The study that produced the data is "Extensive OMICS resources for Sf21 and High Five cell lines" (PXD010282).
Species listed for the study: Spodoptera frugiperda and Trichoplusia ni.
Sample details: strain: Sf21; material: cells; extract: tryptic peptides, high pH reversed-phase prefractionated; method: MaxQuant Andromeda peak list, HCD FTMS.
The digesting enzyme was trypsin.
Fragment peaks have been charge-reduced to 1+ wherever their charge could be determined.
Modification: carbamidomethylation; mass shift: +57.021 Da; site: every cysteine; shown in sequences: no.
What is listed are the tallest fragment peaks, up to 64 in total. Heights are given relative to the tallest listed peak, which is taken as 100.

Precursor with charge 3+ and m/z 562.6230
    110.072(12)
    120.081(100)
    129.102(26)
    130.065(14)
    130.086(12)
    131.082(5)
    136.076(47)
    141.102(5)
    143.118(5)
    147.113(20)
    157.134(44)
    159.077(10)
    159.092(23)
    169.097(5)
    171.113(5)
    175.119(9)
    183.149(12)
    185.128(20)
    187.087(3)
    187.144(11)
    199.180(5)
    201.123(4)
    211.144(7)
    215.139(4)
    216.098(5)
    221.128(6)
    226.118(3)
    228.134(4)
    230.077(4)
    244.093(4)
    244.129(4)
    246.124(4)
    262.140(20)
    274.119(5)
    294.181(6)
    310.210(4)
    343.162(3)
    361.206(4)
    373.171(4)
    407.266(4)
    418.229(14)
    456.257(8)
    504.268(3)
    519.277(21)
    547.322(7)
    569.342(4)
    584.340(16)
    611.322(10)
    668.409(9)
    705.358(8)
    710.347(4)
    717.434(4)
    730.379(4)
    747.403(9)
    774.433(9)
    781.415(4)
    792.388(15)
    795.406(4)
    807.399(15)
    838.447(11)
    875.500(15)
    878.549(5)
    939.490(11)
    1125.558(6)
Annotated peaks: 120.081 [imm(F)], 129.102 [y1-H2O], 130.086 [y1-NH3], 131.082 [int TG-CO], 136.076 [imm(Y)], 147.113 [y1], 159.077 [int TG], 159.092 [imm(W)], 216.098 [int QD-CO], 228.134 [int VQ], 244.093 [int QD], 244.129 [y2-H2O], 246.124 [int SW-CO], 262.140 [y2], 274.119 [int SW], 343.162 [int VQD], 361.206 [y3], 373.171 [int TGVD], 418.229 [y4], 519.277 [y5], 584.340 [b5], 705.358 [y6], 730.379 [b6-NH3], 747.403 [b6], 792.388 [y7]
Putative peptide: KLVQDYFSWTGVDK
Assignment confidence: 0.99
Alternatives: none found
Calculated monoisotopic mass: 1684.8461 Da
Mass error: +0.7 ppm
Bond coverage: 9 of 13
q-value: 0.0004
Order not shown by the fragments: K1-D5